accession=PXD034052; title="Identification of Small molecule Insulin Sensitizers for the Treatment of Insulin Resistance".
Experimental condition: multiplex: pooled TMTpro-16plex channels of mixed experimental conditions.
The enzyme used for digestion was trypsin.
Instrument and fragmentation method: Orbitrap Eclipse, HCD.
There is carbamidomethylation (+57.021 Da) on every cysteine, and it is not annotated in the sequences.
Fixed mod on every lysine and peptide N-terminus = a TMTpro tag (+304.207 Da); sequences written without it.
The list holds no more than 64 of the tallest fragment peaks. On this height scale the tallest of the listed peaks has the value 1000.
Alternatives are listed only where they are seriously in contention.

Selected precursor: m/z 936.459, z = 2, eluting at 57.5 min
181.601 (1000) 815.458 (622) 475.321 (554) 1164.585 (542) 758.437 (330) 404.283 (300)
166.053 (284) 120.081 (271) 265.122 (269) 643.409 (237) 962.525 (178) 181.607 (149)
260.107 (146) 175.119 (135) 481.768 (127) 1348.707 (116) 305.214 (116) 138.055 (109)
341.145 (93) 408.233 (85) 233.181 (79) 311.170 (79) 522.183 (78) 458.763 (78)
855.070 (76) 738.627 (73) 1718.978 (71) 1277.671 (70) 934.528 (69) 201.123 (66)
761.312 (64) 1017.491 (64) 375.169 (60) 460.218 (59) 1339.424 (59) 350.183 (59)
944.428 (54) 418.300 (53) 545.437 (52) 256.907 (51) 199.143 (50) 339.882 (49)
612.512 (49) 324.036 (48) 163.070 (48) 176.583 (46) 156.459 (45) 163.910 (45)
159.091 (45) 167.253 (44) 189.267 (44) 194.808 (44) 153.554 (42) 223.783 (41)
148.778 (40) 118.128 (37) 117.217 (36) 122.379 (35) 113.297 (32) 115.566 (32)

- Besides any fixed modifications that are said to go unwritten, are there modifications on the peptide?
  Yes, the peptide is modified: oxidation on M15.

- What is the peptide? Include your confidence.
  {"VAPADGFSDLAMQVM(ox)": "probable"}

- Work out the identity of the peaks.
    166.053 y_1
  265.122 y_2
  404.283 b_1
  475.321 b_2
  643.409 b_4
  758.437 b_5
  815.458 b_6
  962.525 b_7
  1164.585 b_9
  1277.671 b_10
  1348.707 b_11
  201.123 y_2-64
  375.169 y_3-18
  934.528 a_7
  260.107 int(MQ)
  341.145 int(PADG)
  120.081 imm F
  305.214 intact tag

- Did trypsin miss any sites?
  No, none.

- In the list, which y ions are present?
  y1 and y2.

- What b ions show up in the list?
  b1, b2, b4, b5, b6, b7, b9, b10 and b11.

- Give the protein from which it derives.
  Golgi apparatus protein 1 (Glg1, Q61543), residues 1121 to 1135.